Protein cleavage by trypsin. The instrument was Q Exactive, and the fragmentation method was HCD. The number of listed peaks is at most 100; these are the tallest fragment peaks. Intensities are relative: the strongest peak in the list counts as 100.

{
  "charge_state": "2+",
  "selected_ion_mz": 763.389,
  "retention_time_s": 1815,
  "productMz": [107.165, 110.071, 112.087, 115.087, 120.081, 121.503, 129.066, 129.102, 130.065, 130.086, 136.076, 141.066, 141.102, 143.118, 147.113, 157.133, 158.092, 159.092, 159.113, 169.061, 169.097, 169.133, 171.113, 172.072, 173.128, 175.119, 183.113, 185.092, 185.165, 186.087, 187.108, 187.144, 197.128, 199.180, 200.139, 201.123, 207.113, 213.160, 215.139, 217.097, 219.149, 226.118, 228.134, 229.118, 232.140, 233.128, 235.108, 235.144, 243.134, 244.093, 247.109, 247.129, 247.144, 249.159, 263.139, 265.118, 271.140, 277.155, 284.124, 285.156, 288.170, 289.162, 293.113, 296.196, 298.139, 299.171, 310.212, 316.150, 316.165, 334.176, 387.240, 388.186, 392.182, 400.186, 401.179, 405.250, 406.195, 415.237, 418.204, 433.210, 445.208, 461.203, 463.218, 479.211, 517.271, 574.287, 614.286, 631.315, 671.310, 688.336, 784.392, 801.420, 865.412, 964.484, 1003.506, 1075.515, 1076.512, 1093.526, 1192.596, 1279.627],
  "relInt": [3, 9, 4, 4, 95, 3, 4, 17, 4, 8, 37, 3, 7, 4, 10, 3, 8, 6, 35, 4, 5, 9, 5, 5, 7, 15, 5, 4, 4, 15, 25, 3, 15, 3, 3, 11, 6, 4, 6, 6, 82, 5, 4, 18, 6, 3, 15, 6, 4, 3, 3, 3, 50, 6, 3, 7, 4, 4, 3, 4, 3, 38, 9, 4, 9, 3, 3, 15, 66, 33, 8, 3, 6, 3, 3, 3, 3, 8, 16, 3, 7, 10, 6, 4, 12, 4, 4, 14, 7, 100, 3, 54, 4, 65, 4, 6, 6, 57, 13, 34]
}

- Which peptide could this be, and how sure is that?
    VFSVEYLGNVEGGR - very high, 99%

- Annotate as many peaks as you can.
  112.09 [imm. R-17]; 120.08 [imm. F]; 136.08 [imm. Y]; 143.12 [int LG-28]; 158.09 [y1-17]; 159.11 [int SV-28]; 169.10 [int SV-18]; 171.11 [int LG]; 172.07 [int GN]; 175.12 [y1]; 187.11 [int SV]; 201.12 [int VE-28]; 207.11 [int FS-28]; 217.10 [int FS-18]; 219.15 [a2]; 229.12 [int VE]; 232.14 [y2]; 235.11 [int FS]; 244.09 [int EGG]; 247.14 [b2]; 249.16 [int YL-28]; 265.12 [int EY-28]; 271.14 [int GNV]; 277.16 [int YL]; 285.16 [int LGN]; 289.16 [y3]; 293.11 [int EY]; 298.14 [int SVE-18]; 316.15 [int SVE]; 316.17 [b3-18]; 334.18 [b3]; 388.19 [int EYL-18]; 392.18 [int VEY]; 401.18 [y4-17]; 406.20 [int EYL]; 415.24 [b4-18]; 418.20 [y4]; 463.22 [int FSVE]; 479.21 [int SVEY]; 517.27 [y5]; 614.29 [y6-17]; 631.32 [y6]; 671.31 [y7-17]; 688.34 [y7]; 784.39 [y8-17]; 801.42 [y8]; 964.48 [y9]; 1075.52 [y10-18]; 1076.51 [y10-18 M+1]; 1093.53 [y10]; 1192.60 [y11]; 1279.63 [y12]

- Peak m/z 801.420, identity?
  m/z 801.420 is assigned as y8, that is, the last 8 residues (LGNVEGGR), charge 1+.

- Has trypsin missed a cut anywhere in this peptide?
  No missed cleavages.

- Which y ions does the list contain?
  y1, y2, y3, y4, y5, y6, y7, y8, y9, y10, y11 and y12.

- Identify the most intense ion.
  What appears at m/z 688.336 is y7, namely the last 7 residues (GNVEGGR), charge 1+.